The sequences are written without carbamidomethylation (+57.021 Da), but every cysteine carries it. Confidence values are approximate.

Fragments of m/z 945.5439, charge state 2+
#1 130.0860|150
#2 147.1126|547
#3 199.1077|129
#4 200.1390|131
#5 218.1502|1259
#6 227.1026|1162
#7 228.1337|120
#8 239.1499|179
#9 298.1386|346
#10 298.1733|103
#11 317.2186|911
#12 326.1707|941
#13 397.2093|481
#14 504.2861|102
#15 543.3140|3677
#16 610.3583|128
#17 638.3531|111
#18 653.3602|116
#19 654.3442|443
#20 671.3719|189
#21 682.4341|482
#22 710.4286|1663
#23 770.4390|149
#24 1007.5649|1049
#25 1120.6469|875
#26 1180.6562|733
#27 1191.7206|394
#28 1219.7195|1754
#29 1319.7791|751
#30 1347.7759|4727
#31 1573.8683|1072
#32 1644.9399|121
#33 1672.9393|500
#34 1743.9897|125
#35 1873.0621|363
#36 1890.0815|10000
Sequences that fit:
  VRINNIPAELVQPEVAK: high, 99%
Formula: C84H144N24O25; Calculated monoisotopic mass: 1889.0734 Da; Mass error: -0.1 ppm; Matched intensity: 99%; Source protein: 30S ribosomal protein S9 (rps9p, A0A060HLY8); Residues: 36-52; Taxon: Nitrososphaera viennensis; Neutral mass: 1889.073 Da; Order not fixed by the main ion series: V1-I6, P7-E9, P13-E14
Assignments: y1-NH3 (130.0860) | y1 (147.1126) | internal-PE-CO (199.1077) | y2-H2O (200.1390) | y2 (218.1502) | internal-PE (227.1026) | internal-IN (228.1337) | b2-NH3 (239.1499) | internal-PAE (298.1386) | y3 (317.2186) | internal-PEV (326.1707) | internal-PEVA (397.2093) | b9++ (504.2861) | y5 (543.3140) | b11++ (610.3583) | internal-PAELVQ (638.3531) | y6-H2O (653.3602) | y6-NH3 (654.3442) | y6 (671.3719) | a6 (682.4341) | b6 (710.4286) | y7 (770.4390) | b9 (1007.5649) | b10 (1120.6469) | y11 (1180.6562) | a11 (1191.7206) | b11 (1219.7195) | a12 (1319.7791) | b12 (1347.7759) | b14 (1573.8683) | a15 (1644.9399) | b15 (1672.9393) | b16 (1743.9897) | precursor (1890.0815)

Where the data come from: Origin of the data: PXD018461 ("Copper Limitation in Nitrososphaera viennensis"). This one is from Nitrososphaera viennensis EN76. Conditions of this sample: strain: EN76; material: cells; treatment: copper limitation (TETA chelator); time: 13 days; extract: TRIzol protein extract. Peptides were generated by digestion with trypsin. The spectra were recorded on Q Exactive Plus. Processing: isotope clusters collapsed and converted to charge 1; other peaks left as measured.